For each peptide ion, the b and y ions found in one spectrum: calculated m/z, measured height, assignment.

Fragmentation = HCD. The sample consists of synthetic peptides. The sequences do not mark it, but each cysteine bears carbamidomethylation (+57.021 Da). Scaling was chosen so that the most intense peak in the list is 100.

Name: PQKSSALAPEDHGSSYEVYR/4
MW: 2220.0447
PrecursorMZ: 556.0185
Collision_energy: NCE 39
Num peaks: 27
175.119 67 y1
226.119 53 b2
300.161 9 b6²⁺
338.182 56 y2
354.214 18 b3
356.703 4 b7²⁺
437.251 47 y3
441.246 9 b4
480.213 10 y12³⁺
528.278 8 b5
549.254 51 y9²⁺
566.293 39 y4
599.315 24 b6
606.768 25 y10²⁺
671.289 20 y11²⁺
719.815 87 y12²⁺
729.357 25 y5
755.334 19 y13²⁺
783.436 5 b8
816.389 24 y6
903.421 35 y7
942.442 7 b18²⁺
960.442 100 y8
1097.501 27 y9
1212.528 14 y10
1341.571 9 y11
1438.623 4 y12

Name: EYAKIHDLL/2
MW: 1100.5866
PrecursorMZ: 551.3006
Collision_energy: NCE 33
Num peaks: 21
132.102 39 y1
245.186 60 y2
293.113 50 b2
360.213 4 y3
364.150 10 b3
369.729 9 y6²⁺
371.698 5 b6²⁺
405.248 21 y7²⁺
429.211 95 b7²⁺
485.753 31 b8²⁺
486.779 25 y8²⁺
492.245 10 b4
497.272 97 y4
605.329 23 b5
610.356 33 y5
738.451 40 y6
742.388 13 b6
809.488 100 y7
857.415 49 b7
970.499 8 b8
972.551 8 y8

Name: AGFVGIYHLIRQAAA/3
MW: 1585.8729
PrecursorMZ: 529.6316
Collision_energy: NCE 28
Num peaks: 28
129.066 12 b2
161.092 3 y2
276.134 46 b3
360.188 1 y4
371.732 1 y7²⁺
375.203 5 b4
423.219 1 b8²⁺
432.224 1 b5
440.262 17 y8²⁺
516.289 10 y5
521.793 19 y9²⁺
545.308 1 b6
578.335 5 y10²⁺
606.846 100 y11²⁺
614.353 1 b11²⁺
629.373 12 y6
656.380 51 y12²⁺
678.383 3 b12²⁺
713.901 4 b13²⁺
729.914 14 y13²⁺
742.457 10 y7
749.420 1 b14²⁺
758.425 22 y14²⁺
879.516 7 y8
1042.579 5 y9
1155.663 1 y10
1212.685 1 y11
1311.753 1 y12

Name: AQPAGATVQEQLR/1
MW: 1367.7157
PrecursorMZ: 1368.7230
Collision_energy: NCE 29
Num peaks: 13
175.119 73 y1
288.203 16 y2
416.262 100 y3
597.299 18 b7
673.363 16 y5
696.367 20 b8
824.426 24 b9
873.479 18 y7
953.469 40 b10
1001.537 21 y9
1081.527 24 b11
1169.627 25 y11
1194.611 56 b12

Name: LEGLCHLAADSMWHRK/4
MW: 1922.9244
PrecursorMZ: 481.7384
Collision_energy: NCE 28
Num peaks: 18
147.113 15 y1
220.640 2 y3²⁺
243.134 21 b2
303.214 2 y2
313.680 7 y4²⁺
422.716 22 y6²⁺
440.273 8 y3
451.228 3 y11³⁺
504.571 11 y12³⁺
515.748 6 y8²⁺
542.266 11 y13³⁺
551.267 18 y9²⁺
561.273 100 y14³⁺
604.287 42 y15³⁺
607.809 13 y10²⁺
626.352 15 y4
676.338 18 y11²⁺
756.353 13 y12²⁺

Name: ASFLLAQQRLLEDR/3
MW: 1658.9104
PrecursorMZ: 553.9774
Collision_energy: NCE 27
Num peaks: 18
159.076 5 b2
175.119 4 y1
290.146 3 y2
306.145 8 b3
401.233 2 y6²⁺
419.229 5 b4
465.262 3 y7²⁺
508.288 1 b9²⁺
529.291 11 y8²⁺
532.273 1 y4
564.810 57 y9²⁺
603.350 1 b6
621.352 100 y10²⁺
645.357 1 y5
677.894 62 y11²⁺
743.407 1 b13²⁺
751.428 36 y12²⁺
794.944 10 y13²⁺

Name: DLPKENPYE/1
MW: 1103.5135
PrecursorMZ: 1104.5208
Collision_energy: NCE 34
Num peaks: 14
229.118 8 b2
311.124 13 y2
326.171 7 b3
408.177 54 y3
454.266 6 b4
522.219 26 y4
583.309 58 b5
651.262 2 y5
697.352 67 b6
779.357 10 y6
794.404 5 b7
876.410 100 y7
957.468 5 b8
989.494 13 y8